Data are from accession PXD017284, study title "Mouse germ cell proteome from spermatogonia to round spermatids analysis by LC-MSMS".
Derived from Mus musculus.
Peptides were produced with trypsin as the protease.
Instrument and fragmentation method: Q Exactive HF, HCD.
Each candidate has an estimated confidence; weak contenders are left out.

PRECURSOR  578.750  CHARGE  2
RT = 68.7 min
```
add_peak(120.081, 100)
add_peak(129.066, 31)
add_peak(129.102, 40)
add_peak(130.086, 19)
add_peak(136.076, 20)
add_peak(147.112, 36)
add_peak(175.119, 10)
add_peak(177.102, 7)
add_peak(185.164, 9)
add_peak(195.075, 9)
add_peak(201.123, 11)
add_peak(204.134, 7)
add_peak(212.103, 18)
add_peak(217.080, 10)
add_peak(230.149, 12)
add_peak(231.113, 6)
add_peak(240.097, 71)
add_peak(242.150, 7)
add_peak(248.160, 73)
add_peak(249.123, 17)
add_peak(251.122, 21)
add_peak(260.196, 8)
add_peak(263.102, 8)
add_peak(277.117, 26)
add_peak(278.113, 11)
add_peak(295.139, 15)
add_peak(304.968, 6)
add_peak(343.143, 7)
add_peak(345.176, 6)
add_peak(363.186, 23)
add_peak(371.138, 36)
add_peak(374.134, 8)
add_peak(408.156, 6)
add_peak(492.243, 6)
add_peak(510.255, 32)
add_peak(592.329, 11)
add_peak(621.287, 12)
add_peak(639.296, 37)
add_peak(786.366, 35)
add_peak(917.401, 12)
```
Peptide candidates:
1. [Gln->pyro-Glu]-QQMFEFDTK (0.99)
PTMs: cyclisation to pyroglutamate on the N-terminus
Backbone bonds with an ion: 7 of 8
From protein: Ubiquitin carboxyl-terminal hydrolase isozyme L5 (Uchl5, Q9WUP7)
Organism: Mus musculus
Peak identities:
- Imm-F, 120.081
- y1-H2O, 129.102
- y1-NH3, 130.086
- y1, 147.112
- a2, 212.103
- DT internal, 217.080
- y2-H2O, 230.149
- b2, 240.097
- y2, 248.160
- FE-CO internal, 249.123
- FD internal, 263.102
- FE internal, 277.117
- a3, 343.143
- y3-H2O, 345.176
- y3, 363.186
- b3, 371.138
- MFE internal, 408.156
- y4-H2O, 492.243
- y4, 510.255
- y5-H2O, 621.287
- y5, 639.296
- y6, 786.366
- y7, 917.401